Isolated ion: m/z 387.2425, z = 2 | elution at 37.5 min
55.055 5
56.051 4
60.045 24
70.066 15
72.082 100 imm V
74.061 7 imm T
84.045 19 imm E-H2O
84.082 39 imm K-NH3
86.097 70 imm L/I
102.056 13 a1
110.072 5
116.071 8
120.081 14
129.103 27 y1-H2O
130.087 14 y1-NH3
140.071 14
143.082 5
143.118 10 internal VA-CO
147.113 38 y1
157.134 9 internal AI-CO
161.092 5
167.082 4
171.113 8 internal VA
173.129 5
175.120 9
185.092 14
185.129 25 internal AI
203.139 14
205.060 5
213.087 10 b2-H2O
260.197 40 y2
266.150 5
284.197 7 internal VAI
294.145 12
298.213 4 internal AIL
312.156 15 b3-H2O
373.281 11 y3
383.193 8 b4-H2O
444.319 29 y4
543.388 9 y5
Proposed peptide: ETVAILK 99%
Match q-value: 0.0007; Protein: Type II secretory pathway, component PulF (Pden_2511, A1B504); Residues: 43-49; Organism: Paracoccus denitrificans; Measured neutral mass: 772.470 Da; Order taken from the database: E1-T2

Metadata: The sample was sourced from Paracoccus denitrificans PD1222. The sample: strain: PD1222; material: cells; time: mid-exponential phase; extract: SDS lysate, tryptic peptides (SP3). Protein digestion was performed with trypsin. Instrument for these spectra: Q Exactive.